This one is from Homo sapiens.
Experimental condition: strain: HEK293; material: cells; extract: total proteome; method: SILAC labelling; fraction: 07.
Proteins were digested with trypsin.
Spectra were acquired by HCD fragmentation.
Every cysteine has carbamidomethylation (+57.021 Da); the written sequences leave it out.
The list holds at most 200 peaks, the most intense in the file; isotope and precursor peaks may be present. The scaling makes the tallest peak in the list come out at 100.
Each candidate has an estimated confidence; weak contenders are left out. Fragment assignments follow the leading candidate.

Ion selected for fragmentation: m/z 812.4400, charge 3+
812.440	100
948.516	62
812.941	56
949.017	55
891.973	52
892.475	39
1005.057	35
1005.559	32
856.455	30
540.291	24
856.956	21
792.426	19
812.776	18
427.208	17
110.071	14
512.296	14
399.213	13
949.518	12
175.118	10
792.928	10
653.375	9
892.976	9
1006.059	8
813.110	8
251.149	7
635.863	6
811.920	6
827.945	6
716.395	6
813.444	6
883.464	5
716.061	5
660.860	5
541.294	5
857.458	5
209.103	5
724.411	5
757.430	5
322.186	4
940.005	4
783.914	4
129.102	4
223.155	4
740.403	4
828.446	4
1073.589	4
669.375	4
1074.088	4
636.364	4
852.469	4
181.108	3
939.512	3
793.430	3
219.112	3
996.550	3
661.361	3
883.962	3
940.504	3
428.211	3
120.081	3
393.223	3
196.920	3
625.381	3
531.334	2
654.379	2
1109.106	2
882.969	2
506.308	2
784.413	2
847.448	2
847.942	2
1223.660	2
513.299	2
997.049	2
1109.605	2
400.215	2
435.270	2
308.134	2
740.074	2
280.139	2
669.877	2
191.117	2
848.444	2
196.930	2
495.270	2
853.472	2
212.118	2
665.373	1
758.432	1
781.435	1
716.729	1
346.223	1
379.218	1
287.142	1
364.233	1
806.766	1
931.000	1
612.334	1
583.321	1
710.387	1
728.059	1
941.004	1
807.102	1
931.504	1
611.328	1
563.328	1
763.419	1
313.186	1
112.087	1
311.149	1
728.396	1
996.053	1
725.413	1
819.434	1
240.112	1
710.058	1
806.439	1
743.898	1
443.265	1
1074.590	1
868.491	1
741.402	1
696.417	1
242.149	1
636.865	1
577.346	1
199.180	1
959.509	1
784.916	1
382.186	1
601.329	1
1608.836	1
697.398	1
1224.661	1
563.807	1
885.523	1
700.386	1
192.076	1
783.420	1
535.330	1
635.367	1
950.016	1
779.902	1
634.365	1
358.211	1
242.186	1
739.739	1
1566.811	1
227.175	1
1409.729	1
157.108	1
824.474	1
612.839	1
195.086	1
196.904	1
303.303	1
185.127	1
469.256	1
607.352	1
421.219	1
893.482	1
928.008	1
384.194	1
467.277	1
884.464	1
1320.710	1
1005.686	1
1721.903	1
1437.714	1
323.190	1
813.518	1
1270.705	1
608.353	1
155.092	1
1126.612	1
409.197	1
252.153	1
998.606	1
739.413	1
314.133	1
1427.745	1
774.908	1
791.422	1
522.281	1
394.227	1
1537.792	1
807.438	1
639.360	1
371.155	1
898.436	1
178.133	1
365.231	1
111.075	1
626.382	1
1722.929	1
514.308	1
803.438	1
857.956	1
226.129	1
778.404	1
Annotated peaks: [(110.071, "Imm-H"), (111.075, "Imm-H iso1"), (112.087, "Imm-R-NH3"), (120.081, "Imm-F"), (157.108, "y1-H2O"), (175.118, "y1"), (181.108, "AH-CO internal"), (185.127, "IA internal"), (191.117, "a2"), (199.180, "LI-CO internal"), (209.103, "AH internal"), (219.112, "b2"), (223.155, "HL-CO internal"), (227.175, "LI internal"), (242.149, "IAG internal"), (242.186, "LK internal"), (251.149, "HL internal"), (252.153, "HL internal iso1"), (280.139, "AAH internal"), (313.186, "IAGA internal"), (314.133, "PSE internal"), (322.186, "AHL internal"), (323.190, "AHL internal iso1"), (364.233, "HLI internal"), (371.155, "PSEG internal"), (379.218, "y6^2"), (393.223, "AAHL internal"), (394.227, "AAHL internal iso1"), (399.213, "a4"), (400.215, "a4 iso1"), (409.197, "b4-H2O"), (427.208, "b4"), (428.211, "b4 iso1"), (435.270, "AHLI internal"), (443.265, "y7^2"), (512.296, "a5"), (513.299, "a5 iso1"), (522.281, "b5-H2O"), (531.334, "y4"), (535.330, "y9^2"), (540.291, "b5"), (541.294, "b5 iso1"), (583.321, "PELSR internal"), (607.352, "y11^2"), (625.381, "a6"), (626.382, "a6 iso1"), (635.367, "b6-H2O"), (635.863, "y12^2"), (636.364, "y12^2 iso1"), (636.865, "y12^2 iso2"), (653.375, "b6"), (654.379, "b6 iso1"), (696.417, "a7"), (700.386, "y13^2"), (716.061, "y21^3"), (716.395, "y21^3 iso1"), (716.729, "y21^3 iso2"), (724.411, "b7"), (725.413, "b7 iso1"), (739.413, "y6-H2O"), (739.739, "y22^3"), (740.403, "y6-NH3"), (741.402, "y6-NH3 iso1"), (743.898, "y14^2"), (757.430, "y6"), (758.432, "y6 iso1"), (763.419, "b8-H2O"), (781.435, "b8"), (783.420, "y15-H2O^2"), (783.914, "y15-NH3^2"), (784.413, "y15-NH3^2 iso1"), (784.916, "y15-NH3^2 iso2"), (792.426, "y15^2"), (792.928, "y15^2 iso1"), (793.430, "y15^2 iso2"), (806.439, "prec-H2O^3"), (806.766, "prec-H2O^3 iso1"), (807.102, "prec-H2O^3 iso2"), (807.438, "prec-H2O^3 iso3"), (812.440, "prec^3"), (812.776, "prec^3 iso1"), (813.110, "prec^3 iso2"), (813.444, "prec^3 iso3"), (819.434, "y16-NH3^2"), (824.474, "a9"), (827.945, "y16^2"), (828.446, "y16^2 iso1"), (847.448, "y17-H2O^2"), (852.469, "b9"), (853.472, "b9 iso1"), (856.455, "y17^2"), (856.956, "y17^2 iso1"), (857.458, "y17^2 iso2"), (857.956, "y17^2 iso3"), (868.491, "y7-NH3"), (882.969, "y18-H2O^2"), (883.464, "y18-NH3^2"), (883.962, "y18-NH3^2 iso1"), (884.464, "y18-NH3^2 iso2"), (885.523, "y7"), (891.973, "y18^2"), (892.475, "y18^2 iso1"), (892.976, "y18^2 iso2"), (893.482, "y18^2 iso3"), (939.512, "y19-H2O^2"), (940.005, "y19-NH3^2"), (940.504, "y19-NH3^2 iso1"), (941.004, "y19-NH3^2 iso2"), (948.516, "y19^2"), (949.017, "y19^2 iso1"), (949.518, "y19^2 iso2"), (950.016, "y19^2 iso3"), (996.053, "y20-H2O^2"), (996.550, "y20-NH3^2"), (997.049, "y20-NH3^2 iso1"), (998.606, "y8"), (1005.057, "y20^2"), (1005.559, "y20^2 iso1"), (1006.059, "y20^2 iso2"), (1073.589, "y21^2"), (1074.088, "y21^2 iso1"), (1074.590, "y21^2 iso2"), (1109.106, "y22^2"), (1109.605, "y22^2 iso1"), (1437.714, "b16"), (1566.811, "y15-NH3")]
Top candidate: FAAHLIAGAPSEGSGALKPELSRR, probability 99%
Mods: none
Elemental formula: C107H175N33O32
Calculated mass: 2434.3081 Da
Cleavages seen: 18 of 23
Protein match: Nucleolar complex protein 3 homolog (NOC3L, Q8WTT2)
Observed mass: 2434.298 Da
Order not fixed by the main ion series: F1-A2, S14-G15, P19-E20, L21-R23